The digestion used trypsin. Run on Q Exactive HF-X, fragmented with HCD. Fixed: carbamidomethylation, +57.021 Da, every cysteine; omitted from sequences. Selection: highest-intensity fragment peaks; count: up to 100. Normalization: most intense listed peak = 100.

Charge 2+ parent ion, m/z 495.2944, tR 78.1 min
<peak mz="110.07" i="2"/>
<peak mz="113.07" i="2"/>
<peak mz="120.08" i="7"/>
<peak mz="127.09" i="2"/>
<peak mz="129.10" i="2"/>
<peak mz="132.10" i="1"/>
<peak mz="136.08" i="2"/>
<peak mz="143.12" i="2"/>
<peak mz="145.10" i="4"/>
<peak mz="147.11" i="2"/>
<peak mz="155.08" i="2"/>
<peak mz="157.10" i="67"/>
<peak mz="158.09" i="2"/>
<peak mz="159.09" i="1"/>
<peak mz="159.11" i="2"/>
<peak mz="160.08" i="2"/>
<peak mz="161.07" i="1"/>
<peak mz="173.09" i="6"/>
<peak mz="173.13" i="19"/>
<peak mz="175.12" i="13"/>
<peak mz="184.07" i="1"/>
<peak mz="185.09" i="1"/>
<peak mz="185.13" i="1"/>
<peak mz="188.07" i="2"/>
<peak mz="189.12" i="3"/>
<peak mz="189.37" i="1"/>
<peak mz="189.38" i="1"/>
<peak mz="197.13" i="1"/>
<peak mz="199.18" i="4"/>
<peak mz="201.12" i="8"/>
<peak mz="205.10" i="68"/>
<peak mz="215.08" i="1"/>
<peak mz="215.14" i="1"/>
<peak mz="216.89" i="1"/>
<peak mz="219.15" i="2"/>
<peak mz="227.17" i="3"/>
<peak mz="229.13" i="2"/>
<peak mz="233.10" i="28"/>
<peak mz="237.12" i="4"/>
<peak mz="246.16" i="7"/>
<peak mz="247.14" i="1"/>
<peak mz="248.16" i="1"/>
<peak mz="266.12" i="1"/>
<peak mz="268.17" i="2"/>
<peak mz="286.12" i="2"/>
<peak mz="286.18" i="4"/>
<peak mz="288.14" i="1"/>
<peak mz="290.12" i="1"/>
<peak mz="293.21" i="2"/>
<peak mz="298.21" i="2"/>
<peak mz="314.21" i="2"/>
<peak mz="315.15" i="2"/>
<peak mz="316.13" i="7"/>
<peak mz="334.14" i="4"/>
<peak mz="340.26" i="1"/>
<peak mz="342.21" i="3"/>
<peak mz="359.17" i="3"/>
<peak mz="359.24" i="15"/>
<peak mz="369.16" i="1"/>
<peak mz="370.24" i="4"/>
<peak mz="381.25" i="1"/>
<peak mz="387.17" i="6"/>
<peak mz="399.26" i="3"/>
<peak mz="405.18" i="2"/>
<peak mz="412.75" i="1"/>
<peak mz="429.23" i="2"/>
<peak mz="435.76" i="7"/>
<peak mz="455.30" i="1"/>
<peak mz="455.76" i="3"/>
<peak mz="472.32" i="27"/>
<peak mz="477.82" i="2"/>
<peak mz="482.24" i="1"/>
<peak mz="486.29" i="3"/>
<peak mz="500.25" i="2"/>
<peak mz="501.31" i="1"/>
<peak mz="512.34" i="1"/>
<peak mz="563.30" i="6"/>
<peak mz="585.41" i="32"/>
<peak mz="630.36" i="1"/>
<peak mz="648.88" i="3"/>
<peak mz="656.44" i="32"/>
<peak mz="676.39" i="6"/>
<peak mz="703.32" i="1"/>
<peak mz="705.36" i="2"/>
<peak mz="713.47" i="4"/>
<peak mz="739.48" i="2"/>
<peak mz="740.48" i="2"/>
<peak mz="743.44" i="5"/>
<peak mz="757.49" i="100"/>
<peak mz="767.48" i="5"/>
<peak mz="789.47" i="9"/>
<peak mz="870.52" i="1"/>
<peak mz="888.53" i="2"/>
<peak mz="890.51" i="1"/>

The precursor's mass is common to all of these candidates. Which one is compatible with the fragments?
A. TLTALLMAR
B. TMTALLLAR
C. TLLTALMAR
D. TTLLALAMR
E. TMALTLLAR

It's B: TMTALLLAR. Matched b and y ion counts: 4 for A, 12 for B, 4 for C, 2 for D and 7 for E.

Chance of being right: 0.99
Assigned peaks:
ion	m/z
y7+	757.49
a2+	205.10
y5+	585.41
y6+	656.44
b2+	233.10
y4+	472.32
y3+	359.24
y1+	175.12
b3-H2O+	316.13
y8-H2O++	435.76
y2+	246.16
b4-H2O+	387.17
int. TA	173.09
int. TAL	286.18
b3+	334.14
y7-H2O++	370.24
int. LL-CO	199.18
int. TA-CO	145.10
y3-NH3+	342.21
precursor-H2O++	486.29
int. TALL	399.26
int. LL	227.17
y8+	888.53
y7-H2O+	739.48
y2-NH3+	229.13
b4+	405.18
int. ALL	298.21
int. TAL-H2O	268.17
b5-H2O+	500.25
y1-NH3+	158.09
int. TA-H2O	155.08
y5++	293.21
y8-H2O+	870.52
int. AL	185.13
b2-H2O+	215.08
int. LLL	340.26
y4-NH3+	455.30